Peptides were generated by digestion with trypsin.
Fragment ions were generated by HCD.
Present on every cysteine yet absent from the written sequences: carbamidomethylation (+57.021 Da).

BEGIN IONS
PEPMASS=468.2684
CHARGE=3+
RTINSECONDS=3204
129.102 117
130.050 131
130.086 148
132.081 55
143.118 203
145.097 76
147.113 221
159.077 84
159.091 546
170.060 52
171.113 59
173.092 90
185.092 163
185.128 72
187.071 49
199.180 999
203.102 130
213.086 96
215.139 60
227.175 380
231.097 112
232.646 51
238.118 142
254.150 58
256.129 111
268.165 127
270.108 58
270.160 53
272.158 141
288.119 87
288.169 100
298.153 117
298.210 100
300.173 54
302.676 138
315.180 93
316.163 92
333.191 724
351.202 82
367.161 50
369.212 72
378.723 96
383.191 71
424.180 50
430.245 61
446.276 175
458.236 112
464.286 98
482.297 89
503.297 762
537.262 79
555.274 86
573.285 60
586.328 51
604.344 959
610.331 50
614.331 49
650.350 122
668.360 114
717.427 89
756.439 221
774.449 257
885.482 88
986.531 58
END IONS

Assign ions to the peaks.
147.113: y1 +K, 333.191: y2 +W, 446.276: y3 +L, 503.297: y4 +G, 604.344: y5 +T, 302.676: y5++, 717.427: y6 +L, 774.449: y7 +G, 227.175: b2 +II, 298.210: b3 +A, 129.102: y1-H2O, 130.086: y1-NH3, 315.180: y2-H2O, 316.163: y2-NH3, 586.328: y5-H2O, 756.439: y7-H2O, 378.723: y7-H2O++, 885.482: y8-H2O, 986.531: y9-H2O, 482.297: b5-H2O, 668.360: b7-H2O, 199.180: a2, 143.118: internal-GL-CO, 145.097: internal-AT-CO, 159.077: internal-TG, 171.113: internal-GL, 173.092: internal-AT, 185.092: internal-TT-H2O, 185.128: internal-IA, 187.071: internal-EG, 203.102: internal-TT, 213.086: internal-TE-H2O, 215.139: internal-LT, 231.097: internal-TE, 254.150: internal-GLT-H2O, 270.108: internal-TEG-H2O, 272.158: internal-GLT, 288.119: internal-TEG, 458.236: internal-TGLW, 159.091: imm W

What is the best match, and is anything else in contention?
IIATTEGLTGLWK
Probability correct: 99%
Not ruled out: none in contention

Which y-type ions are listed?
y1, y2, y3, y4, y5, y6 and y7.

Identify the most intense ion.
The ion a2 accounts for m/z 199.180: the first 2 residues (II), charge 1+, minus CO.

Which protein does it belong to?
Mitochondrial brown fat uncoupling protein 1 (UCP1, P25874), residues 163 to 175.